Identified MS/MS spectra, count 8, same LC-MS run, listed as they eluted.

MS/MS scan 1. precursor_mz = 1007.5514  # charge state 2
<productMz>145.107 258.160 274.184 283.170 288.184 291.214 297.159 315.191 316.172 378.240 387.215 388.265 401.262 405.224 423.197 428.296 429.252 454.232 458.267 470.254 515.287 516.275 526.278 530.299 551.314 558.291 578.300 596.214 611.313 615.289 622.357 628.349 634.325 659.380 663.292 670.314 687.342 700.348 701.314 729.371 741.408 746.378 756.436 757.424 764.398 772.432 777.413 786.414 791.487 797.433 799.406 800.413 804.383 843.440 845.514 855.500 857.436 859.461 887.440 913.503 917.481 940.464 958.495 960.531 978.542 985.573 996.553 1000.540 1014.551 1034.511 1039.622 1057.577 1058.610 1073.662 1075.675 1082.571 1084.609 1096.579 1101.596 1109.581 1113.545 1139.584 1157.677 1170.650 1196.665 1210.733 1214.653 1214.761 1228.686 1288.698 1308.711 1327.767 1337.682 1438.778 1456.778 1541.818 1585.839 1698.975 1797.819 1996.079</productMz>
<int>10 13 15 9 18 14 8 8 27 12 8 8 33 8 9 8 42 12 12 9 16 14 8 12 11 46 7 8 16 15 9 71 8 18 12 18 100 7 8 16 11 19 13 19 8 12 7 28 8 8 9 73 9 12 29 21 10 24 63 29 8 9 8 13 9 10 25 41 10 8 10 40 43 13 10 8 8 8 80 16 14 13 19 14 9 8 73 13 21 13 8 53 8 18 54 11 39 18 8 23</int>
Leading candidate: (+144.10)-GNLEEILTITGTPQEVR
Conf.: 99%
Chemical formula: C84[13C]3H148N23[15N]O30
Species: Acidithiobacillus ferrooxidans
Observed mass: 2013.088 Da
Interpreted peaks: {"y2": 274.184, "y5": 628.349, "y6": 729.371, "y7": 786.414, "y8": 887.440, "y9": 1000.540, "y10": 1101.596, "y11": 1214.653, "y12": 1327.767, "y13": 1456.778, "y14": 1585.839, "b2": 316.172, "b3": 429.252, "b4": 558.291, "b5": 687.342, "b6": 800.413, "b7": 913.503, "b8": 1014.551, "b10": 1228.686, "y5-NH3": 611.313, "y11-H2O": 1196.665, "y13-H2O": 1438.778, "b5-NH3": 670.314, "b8-H2O": 996.553, "a2": 288.184, "a3": 401.262, "a4": 530.299, "a6": 772.432, "whole tag": 145.107}

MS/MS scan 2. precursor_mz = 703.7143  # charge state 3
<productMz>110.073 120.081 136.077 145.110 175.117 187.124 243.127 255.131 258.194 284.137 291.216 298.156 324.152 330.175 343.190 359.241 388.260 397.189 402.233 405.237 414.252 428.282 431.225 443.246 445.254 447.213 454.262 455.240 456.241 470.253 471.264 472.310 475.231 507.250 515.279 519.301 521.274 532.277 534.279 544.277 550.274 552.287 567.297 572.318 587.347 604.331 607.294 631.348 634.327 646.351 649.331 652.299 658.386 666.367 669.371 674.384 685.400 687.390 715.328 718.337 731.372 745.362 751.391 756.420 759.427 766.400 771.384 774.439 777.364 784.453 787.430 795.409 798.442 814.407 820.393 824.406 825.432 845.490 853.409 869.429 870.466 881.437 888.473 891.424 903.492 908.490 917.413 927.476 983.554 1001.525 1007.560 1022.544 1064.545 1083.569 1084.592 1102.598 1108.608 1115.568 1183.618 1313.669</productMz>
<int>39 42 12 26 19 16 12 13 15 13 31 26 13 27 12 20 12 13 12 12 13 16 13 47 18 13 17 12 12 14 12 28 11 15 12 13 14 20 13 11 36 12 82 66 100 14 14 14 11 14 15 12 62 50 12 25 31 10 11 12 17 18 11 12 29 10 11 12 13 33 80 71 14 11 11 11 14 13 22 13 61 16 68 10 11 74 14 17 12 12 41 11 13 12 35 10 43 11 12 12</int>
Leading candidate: (+144.10)-LTLDAETLTVLEVPGHTR
Conf.: 99%
Chemical formula: C90[13C]3H157N24[15N]O30
Species: Acidithiobacillus ferrooxidans
Observed mass: 2108.121 Da
Interpreted peaks: {"y1": 175.117, "y4": 470.253, "y5": 567.297, "y6": 666.367, "y7": 795.409, "y8": 908.490, "y9": 1007.560, "y10": 1108.608, "b1": 258.194, "b2": 359.241, "b4": 587.347, "b5": 658.386, "b6": 787.430, "b7": 888.473, "b9": 1102.598, "y5-NH3": 550.274, "y6-NH3": 649.331, "b7-H2O": 870.466, "b8-H2O": 983.554, "b9-H2O": 1084.592, "int TVLE": 443.246, "imm. H": 110.073, "whole tag": 145.110}

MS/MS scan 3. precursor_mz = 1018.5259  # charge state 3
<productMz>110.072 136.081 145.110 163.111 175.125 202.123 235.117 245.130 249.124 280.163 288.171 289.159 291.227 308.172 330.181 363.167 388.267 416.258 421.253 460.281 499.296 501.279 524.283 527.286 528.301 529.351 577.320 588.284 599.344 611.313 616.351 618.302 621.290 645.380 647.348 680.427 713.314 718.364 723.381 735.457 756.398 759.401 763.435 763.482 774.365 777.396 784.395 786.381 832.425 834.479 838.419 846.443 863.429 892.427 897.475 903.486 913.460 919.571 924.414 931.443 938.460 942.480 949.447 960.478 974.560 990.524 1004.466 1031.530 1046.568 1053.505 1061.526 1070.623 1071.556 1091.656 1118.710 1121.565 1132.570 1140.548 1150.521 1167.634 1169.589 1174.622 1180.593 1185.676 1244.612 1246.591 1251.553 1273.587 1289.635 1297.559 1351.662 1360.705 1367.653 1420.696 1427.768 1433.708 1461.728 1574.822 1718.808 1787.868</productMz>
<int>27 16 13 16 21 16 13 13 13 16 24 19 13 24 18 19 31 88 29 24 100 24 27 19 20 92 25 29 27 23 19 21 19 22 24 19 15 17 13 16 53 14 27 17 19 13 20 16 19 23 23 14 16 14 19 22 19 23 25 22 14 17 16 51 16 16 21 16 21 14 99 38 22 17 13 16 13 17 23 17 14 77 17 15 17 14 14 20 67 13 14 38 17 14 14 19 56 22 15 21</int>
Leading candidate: (+144.10)-SALLPHVGAGAGVGFNTADITGFGAEPINR
Conf.: 90%
Chemical formula: C133[13C]3H213N38[15N]O41
Species: Acidithiobacillus ferrooxidans
Observed mass: 3052.556 Da
Interpreted peaks: {"y2": 289.159, "y4": 499.296, "y7": 756.398, "y8": 903.486, "y9": 960.478, "y10": 1061.526, "y11": 1174.622, "y12": 1289.635, "y13": 1360.705, "y14": 1461.728, "b3": 416.258, "b4": 529.351, "b8++": 460.281, "y5-NH3": 611.313, "y9-H2O": 942.480, "y18-NH3++": 931.443, "b24-NH3++": 1169.589, "a3": 388.267, "int FNT": 363.167, "imm. H": 110.072, "whole tag": 145.110}

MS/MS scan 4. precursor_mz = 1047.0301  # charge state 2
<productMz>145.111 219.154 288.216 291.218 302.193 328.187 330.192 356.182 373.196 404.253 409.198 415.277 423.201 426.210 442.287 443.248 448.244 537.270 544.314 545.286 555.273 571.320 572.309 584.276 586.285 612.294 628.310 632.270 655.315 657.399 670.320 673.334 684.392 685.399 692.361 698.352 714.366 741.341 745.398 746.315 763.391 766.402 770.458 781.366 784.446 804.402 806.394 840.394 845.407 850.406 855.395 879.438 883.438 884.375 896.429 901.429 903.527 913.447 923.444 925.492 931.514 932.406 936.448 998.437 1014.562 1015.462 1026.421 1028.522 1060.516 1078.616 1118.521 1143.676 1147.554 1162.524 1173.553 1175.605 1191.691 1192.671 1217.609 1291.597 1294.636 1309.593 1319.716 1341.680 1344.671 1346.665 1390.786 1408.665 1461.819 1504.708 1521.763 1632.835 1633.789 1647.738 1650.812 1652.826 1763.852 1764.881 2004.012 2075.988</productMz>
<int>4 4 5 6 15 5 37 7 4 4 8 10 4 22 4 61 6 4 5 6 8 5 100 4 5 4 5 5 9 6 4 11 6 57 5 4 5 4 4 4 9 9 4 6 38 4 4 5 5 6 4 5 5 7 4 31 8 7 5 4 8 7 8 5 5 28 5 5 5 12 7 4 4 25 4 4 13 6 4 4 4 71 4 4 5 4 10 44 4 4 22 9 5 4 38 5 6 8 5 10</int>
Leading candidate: (+144.10)-GQIELVFFNPMTEPGNR
Conf.: 99%
Chemical formula: C91[13C]3H145N24[15N]O27S
Species: Acidithiobacillus ferrooxidans
Observed mass: 2092.046 Da
Interpreted peaks: {"y6": 673.334, "y8": 901.429, "y9": 1015.462, "y10": 1162.524, "y11": 1309.593, "y11++": 655.315, "y12": 1408.665, "y15": 1763.852, "b2": 330.192, "b4": 572.309, "b5": 685.399, "b8": 1078.616, "b9": 1192.671, "b12": 1521.763, "b13": 1650.812, "y4-NH3": 426.210, "y9-NH3": 998.437, "y11-H2O": 1291.597, "y13-NH3": 1504.708, "b9-NH3": 1175.605, "b13-H2O": 1632.835, "b13-NH3": 1633.789, "a2": 302.193, "a3": 415.277, "a5": 657.399, "whole tag": 145.111}

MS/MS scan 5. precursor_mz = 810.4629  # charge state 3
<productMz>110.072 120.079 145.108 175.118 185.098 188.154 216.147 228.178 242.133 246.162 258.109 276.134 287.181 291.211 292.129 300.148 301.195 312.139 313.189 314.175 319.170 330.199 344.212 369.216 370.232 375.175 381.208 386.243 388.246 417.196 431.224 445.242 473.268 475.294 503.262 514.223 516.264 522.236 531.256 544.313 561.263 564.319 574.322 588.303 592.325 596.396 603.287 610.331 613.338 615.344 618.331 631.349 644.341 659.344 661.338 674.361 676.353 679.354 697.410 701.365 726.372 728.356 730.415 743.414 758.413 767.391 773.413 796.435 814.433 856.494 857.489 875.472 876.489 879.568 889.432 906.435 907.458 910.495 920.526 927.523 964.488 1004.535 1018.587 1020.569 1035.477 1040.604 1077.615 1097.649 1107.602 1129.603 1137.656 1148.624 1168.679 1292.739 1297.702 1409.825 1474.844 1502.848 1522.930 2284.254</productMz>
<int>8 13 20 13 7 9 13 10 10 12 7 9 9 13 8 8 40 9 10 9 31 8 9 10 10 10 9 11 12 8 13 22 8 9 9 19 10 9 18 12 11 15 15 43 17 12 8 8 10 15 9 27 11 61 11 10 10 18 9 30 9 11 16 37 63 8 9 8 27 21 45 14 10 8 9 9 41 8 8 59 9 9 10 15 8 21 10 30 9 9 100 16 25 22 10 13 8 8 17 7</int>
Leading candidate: (+144.10)-AATGFSLDIK(+144.10)PLLLGLPDSGR
Conf.: 99%
Chemical formula: C105[13C]6H185N27[15N]2O31
Species: Acidithiobacillus ferrooxidans
Observed mass: 2428.367 Da
Interpreted peaks: {"y1": 175.118, "y3": 319.170, "y5": 531.256, "y6": 644.341, "y7": 701.365, "y8": 814.433, "y9": 927.523, "y10": 1040.604, "y11": 1137.656, "y12": 1409.825, "y13": 1522.930, "b1": 216.147, "b2": 287.181, "b4": 445.242, "b5": 592.325, "b6": 679.354, "b8": 907.458, "b10": 1292.739, "b12": 1502.848, "y5-NH3": 514.223, "y8-H2O": 796.435, "y9-NH3": 910.495, "b6-H2O": 661.338, "b8-H2O": 889.432, "b12-NH3++": 743.414, "a1": 188.154, "a5": 564.319, "int GFS": 292.129, "imm. F": 120.079, "whole tag": 145.108}

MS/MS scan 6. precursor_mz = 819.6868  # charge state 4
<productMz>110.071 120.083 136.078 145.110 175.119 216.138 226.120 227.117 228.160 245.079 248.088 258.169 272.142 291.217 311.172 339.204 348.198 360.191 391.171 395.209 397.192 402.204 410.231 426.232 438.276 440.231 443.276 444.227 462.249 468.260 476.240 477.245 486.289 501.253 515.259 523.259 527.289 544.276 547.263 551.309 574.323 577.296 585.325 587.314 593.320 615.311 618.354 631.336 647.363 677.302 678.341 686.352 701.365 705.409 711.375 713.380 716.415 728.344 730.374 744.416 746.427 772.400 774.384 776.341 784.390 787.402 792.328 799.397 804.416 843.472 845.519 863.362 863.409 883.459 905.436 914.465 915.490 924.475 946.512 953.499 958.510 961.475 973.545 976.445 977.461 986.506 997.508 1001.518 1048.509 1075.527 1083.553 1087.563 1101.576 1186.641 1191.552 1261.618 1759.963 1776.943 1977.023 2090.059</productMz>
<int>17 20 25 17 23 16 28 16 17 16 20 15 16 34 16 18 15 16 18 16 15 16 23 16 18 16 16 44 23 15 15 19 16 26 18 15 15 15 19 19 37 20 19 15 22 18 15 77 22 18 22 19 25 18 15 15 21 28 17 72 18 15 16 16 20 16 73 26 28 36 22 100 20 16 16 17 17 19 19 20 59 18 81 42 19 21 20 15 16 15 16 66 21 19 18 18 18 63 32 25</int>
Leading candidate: (+144.10)-LQGMGLVDEVLAEPLGGAHRDPEAVFALAR
Conf.: 90%
Chemical formula: C142[13C]3H235N40[15N]O43S
Species: Acidithiobacillus ferrooxidans
Observed mass: 3274.718 Da
Interpreted peaks: {"y1": 175.119, "y9": 973.545, "y17": 1776.943, "y18++": 953.499, "y19": 1977.023, "b3": 443.276, "b4": 574.323, "b5": 631.336, "b6": 744.416, "b7": 843.472, "b8": 958.510, "b9": 1087.563, "b10": 1186.641, "int PEAVF": 544.276, "int PEAVFA": 615.311, "imm. H": 110.071, "imm. F": 120.083, "whole tag": 145.110}

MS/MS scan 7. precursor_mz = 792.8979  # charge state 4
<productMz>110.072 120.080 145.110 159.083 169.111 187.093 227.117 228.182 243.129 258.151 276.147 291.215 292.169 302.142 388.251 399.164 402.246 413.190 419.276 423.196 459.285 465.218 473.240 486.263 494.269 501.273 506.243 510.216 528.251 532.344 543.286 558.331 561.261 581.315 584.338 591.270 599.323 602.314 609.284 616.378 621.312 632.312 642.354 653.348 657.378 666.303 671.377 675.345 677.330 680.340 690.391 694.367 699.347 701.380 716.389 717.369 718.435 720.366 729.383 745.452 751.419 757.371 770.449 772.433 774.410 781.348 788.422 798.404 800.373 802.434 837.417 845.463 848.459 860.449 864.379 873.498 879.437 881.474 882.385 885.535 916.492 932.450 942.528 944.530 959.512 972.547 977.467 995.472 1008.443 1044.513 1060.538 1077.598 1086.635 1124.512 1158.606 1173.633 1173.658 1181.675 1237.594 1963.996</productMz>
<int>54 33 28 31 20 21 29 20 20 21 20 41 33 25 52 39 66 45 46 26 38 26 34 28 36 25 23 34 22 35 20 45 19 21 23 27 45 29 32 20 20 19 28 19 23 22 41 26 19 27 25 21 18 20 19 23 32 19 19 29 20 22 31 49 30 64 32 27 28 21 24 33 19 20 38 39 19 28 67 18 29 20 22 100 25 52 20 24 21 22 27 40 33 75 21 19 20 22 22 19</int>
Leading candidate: (+144.10)-MM(+15.99)SVGDTLELLSTDAGSAADVPEWIQK(+144.10)
Conf.: 90%
Close rivals: (+144.10)-M(+15.99)MSVGDTLELLSTDAGSAADVPEWIQK(+144.10) [10%]
Positional isomers that this scan does not fully resolve.
Chemical formula: C131[13C]6H222N32[15N]2O47S2
Species: Acidithiobacillus ferrooxidans
Observed mass: 3167.562 Da
Interpreted peaks (top candidate): {"y1": 291.215, "y2": 419.276, "y4": 718.435, "y6": 944.530, "y8": 1158.606, "y11++": 694.367, "b1": 276.147, "b3": 510.216, "b4": 609.284, "b5": 666.303, "b6": 781.348, "b7": 882.385, "b8": 995.472, "b9": 1124.512, "b10": 1237.594, "y2-NH3": 402.246, "b4-H2O": 591.270, "b7-H2O": 864.379, "b8-H2O": 977.467, "whole tag": 145.110}

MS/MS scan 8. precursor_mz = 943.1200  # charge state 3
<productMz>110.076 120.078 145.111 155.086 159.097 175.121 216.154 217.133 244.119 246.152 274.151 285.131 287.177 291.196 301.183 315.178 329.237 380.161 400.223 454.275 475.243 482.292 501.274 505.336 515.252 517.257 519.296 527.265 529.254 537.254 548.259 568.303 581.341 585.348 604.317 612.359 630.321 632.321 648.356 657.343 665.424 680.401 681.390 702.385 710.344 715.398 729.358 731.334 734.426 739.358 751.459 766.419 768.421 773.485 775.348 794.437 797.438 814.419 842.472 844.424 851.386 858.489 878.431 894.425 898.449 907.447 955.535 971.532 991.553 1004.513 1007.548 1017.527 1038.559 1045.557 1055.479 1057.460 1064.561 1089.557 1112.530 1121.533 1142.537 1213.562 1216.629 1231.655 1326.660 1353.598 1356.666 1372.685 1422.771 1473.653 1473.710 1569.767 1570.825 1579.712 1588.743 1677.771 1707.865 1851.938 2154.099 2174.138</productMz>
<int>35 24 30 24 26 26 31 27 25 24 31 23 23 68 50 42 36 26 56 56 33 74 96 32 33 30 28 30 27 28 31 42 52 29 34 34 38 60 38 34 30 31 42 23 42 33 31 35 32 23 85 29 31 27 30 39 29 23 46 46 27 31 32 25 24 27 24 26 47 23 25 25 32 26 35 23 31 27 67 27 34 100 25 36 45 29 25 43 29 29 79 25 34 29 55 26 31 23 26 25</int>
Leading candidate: (+144.10)-ELNMPIIM(+15.99)HDFLTGGFC(+45.99)ANTGLAR
Conf.: 99%
Chemical formula: C120[13C]3H195N32[15N]O35S4
Species: Acidithiobacillus ferrooxidans
Observed mass: 2826.338 Da
Interpreted peaks: {"y1": 175.121, "y2": 246.152, "y7": 702.385, "y8": 851.386, "y10": 1055.479, "y12": 1213.562, "y14": 1473.710, "y15": 1588.743, "b1": 274.151, "b3": 501.274, "b4": 632.321, "b5": 729.358, "b6": 842.472, "b7": 955.535, "b14-NH3++": 878.431, "whole tag": 145.111}

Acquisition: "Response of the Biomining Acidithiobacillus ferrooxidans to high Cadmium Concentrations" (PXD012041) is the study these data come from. Species of origin: Acidithiobacillus ferrooxidans ATCC 53993. The study asks how the biomining acidophile Acidithiobacillus ferrooxidans ATCC 53993 copes with high cadmium concentrations. Cells grown without cadmium, cells adapted to 100 mM CdSO4 and cells given a 60 min shock in 75 mM CdSO4 were compared by iTRAQ 4-plex quantitative proteomics. The three labelled samples were pooled into one mix, which was injected three times as technical replicates. Experimental condition: strain: ATCC 53993; material: cells; itraq mix: control (114), adapted to 100 mM CdSO4 (115), 60 min shock in 75 mM CdSO4 (116). Enzyme used for proteolysis: trypsin. The instrument in this experiment was TripleTOF 5600.